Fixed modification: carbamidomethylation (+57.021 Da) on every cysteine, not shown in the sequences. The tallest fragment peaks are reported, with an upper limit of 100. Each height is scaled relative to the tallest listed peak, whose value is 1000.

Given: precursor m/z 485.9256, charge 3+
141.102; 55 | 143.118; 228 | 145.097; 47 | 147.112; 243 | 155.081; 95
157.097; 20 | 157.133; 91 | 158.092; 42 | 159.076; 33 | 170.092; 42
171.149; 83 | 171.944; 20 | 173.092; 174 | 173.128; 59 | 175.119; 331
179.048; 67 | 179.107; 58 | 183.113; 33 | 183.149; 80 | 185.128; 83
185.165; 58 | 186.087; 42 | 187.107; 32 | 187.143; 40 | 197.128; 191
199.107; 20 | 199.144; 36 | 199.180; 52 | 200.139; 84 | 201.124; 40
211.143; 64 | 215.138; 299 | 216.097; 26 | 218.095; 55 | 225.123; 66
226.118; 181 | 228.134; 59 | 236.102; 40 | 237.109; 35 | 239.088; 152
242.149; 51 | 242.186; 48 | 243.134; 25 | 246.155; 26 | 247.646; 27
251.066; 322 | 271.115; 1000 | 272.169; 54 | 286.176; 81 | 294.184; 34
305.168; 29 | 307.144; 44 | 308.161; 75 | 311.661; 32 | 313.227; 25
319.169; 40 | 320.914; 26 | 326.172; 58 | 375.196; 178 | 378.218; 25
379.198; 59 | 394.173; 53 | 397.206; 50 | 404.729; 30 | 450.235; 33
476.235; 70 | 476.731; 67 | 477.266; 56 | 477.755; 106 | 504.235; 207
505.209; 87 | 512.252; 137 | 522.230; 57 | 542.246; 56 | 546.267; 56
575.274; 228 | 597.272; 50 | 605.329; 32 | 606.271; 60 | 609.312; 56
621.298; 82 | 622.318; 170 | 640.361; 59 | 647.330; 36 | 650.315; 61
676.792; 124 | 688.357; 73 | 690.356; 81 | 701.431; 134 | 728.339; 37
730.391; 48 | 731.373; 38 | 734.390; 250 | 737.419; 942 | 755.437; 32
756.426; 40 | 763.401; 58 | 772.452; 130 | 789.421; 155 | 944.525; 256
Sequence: ASAGPQPLLVQSCK - 90%
Error: -0.1 ppm
Intensity explained: 13%
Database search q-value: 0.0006
Taxon: Homo sapiens
Observed mass: 1454.755 Da
Peak annotations: 944.525 (y8), 734.390 (y6), 147.112 (y1), 512.252 (b6), 505.209 (y4-NH3), 621.298 (y5), 522.230 (y4), 394.173 (y3), 307.144 (y2), 159.076 (b2), 605.329 (y11-NH3 2+)

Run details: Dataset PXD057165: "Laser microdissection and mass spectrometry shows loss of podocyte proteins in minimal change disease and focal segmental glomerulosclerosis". Sample organism: Homo sapiens. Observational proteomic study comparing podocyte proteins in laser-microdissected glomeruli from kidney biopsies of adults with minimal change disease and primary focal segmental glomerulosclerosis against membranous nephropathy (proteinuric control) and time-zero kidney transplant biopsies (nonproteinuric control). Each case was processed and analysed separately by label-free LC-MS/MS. Recorded for this sample: material: kidney glomeruli (laser-microdissected, FFPE biopsy); clinical group: control (time zero kidney transplant). Proteolysis: trypsin. Data acquired on Q Exactive.